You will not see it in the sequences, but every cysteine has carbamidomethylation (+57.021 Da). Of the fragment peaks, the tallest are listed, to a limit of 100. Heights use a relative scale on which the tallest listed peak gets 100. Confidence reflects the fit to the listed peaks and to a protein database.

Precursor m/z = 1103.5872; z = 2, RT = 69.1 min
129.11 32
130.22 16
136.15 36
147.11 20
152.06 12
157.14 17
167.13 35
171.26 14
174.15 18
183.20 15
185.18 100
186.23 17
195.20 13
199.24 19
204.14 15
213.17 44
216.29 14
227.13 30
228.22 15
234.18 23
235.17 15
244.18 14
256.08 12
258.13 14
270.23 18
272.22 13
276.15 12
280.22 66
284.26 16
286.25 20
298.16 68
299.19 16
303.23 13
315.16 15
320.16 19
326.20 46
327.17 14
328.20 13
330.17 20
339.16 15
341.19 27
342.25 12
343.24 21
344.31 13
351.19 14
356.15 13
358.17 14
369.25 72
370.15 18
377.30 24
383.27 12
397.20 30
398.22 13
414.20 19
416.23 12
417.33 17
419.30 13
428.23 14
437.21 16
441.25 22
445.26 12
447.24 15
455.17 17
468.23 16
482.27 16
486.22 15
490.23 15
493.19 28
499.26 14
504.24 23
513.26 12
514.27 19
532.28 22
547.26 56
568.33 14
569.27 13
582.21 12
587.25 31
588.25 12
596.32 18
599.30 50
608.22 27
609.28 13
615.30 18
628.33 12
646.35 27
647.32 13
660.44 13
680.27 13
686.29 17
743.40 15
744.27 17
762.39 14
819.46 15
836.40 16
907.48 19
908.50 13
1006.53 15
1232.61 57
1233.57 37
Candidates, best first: {"VIPSIAYTEPEVAW(kyn)VGLTEK": 0.90}
Monoisotopic mass: 2205.1569 Da | Precursor error: +1.3 ppm | Share of listed intensity explained: 34% | Cleavages seen: 14 of 19 | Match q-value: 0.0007 | Species: Escherichia coli
Assigned peaks: 129.11 = y1-18, 136.15 = imm(Y), 147.11 = y1, 185.18 = a2, 195.20 = b2-18, 213.17 = b2, 258.13 = y2-18, 276.15 = y2, 369.25 = a4, 377.30 = y3, 397.20 = b4, 482.27 = a5, 490.23 = y4, 547.26 = y5, 568.33 = y10(2+), 628.33 = y6-18, 646.35 = y6, 647.32 = y6 iso1, 744.27 = b7, 836.40 = y7, 907.48 = y8, 908.50 = y8 iso1, 1006.53 = y9, 1232.61 = y11, 1233.57 = y11 iso1

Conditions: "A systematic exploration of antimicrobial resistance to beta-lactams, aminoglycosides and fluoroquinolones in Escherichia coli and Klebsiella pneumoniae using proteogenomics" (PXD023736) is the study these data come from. The sample was taken from Escherichia coli. Clinical Escherichia coli and Klebsiella pneumoniae isolates were profiled by whole genome sequencing, broth microdilution susceptibility testing and shotgun proteomics to see which antimicrobial resistance proteins can be detected by LC-MS/MS and explain resistance to beta-lactams, aminoglycosides and fluoroquinolones. Protein abundances, including porins, were compared between resistant and susceptible isolates. Overnight Mueller-Hinton II broth cultures pelleted; lysis in deoxycholate buffer with heat and sonication, reduction, alkylation, acetone precipitation, trypsin digestion; nano-LC C18 90-min gradient, Orbitrap Fusion Lumos DDA, HCD with ion trap MS/MS. Sample details: material: cell pellet; medium: Mueller-Hinton II broth; time: overnight culture. enzyme=trypsin. Fragment spectra were generated by HCD and measured on Orbitrap Fusion Lumos. Fragment masses are of low resolution, good to about 0.5 m/z.